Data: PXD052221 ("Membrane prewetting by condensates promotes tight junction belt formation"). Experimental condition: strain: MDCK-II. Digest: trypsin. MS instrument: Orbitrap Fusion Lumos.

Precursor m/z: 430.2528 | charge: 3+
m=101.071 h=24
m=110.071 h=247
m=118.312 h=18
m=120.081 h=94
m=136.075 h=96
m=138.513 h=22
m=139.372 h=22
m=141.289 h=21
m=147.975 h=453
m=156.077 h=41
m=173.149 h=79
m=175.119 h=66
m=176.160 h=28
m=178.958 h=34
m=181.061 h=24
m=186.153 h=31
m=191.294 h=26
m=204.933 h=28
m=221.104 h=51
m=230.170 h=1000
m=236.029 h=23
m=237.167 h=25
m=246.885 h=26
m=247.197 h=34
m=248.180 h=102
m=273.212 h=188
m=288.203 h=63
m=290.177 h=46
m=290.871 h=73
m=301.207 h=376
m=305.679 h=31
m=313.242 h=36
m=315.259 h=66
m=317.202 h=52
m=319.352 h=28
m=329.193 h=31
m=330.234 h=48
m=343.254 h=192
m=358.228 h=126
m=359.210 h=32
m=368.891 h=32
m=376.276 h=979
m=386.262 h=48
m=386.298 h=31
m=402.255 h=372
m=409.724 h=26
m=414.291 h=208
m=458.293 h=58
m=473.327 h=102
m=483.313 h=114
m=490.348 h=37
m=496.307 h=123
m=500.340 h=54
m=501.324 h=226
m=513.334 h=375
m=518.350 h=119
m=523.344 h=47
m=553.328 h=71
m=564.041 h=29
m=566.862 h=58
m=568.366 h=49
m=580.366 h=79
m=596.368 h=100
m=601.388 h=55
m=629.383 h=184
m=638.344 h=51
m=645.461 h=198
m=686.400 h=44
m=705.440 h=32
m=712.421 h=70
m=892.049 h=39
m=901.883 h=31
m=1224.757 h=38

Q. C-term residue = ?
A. That is lysine (K).

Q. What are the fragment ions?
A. 101.071 (imm Q); 110.071 (imm H); 230.170 (cleaved tag); 315.259 (a1); 343.254 (b1); 376.276 (y1); 386.298 (a2); 414.291 (b2); 473.327 (a3); 483.313 (b3-H2O); 496.307 (y2-NH3); 501.324 (b3); 513.334 (y2); 596.368 (y3-CH4SO); 601.388 (a4); 629.383 (b4); 712.421 (b5-CH4SO)

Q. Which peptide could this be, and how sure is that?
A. (+229.16)-LASQM(+15.99)HK(+229.16)
ID confidence: high, 99%